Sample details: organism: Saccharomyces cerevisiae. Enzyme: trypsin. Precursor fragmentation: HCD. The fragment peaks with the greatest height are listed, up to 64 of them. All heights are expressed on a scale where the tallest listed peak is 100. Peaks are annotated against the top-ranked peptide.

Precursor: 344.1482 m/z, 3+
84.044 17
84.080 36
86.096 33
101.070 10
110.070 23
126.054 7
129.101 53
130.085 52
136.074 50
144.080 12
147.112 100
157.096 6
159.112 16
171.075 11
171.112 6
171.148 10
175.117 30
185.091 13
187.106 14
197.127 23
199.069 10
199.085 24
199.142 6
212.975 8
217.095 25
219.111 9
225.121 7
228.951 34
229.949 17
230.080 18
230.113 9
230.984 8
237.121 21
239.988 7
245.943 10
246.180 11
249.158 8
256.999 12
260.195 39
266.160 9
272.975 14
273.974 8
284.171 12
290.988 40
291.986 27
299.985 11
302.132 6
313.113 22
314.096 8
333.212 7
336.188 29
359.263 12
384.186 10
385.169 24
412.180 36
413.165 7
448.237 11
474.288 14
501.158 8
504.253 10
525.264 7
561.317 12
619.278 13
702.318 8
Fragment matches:
* 147.112 = y1 +K
* 284.171 = y2 +H
* 504.253 = y4 +GY
* 619.278 = y5 +D
* 129.101 = y1-H2O
* 130.085 = y1-NH3
* 266.160 = y2-H2O
* 702.318 = y6-CH4SO
* 237.121 = a2
* 84.080 = K-NH3 immonium
* 110.070 = H immonium
* 136.074 = Y immonium
Candidate sequences:
1. TYM(ox)DGYHK (95%)
Modified residues: oxidation on M3
Calculated monoisotopic mass: 1029.4226 Da
Mass error: +0.2 ppm
Intensity explained: 33%
Bond coverage: 4 of 7
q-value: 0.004
Measured neutral mass: 1029.423 Da
Order not shown by the fragments: T1-M3, G5-Y6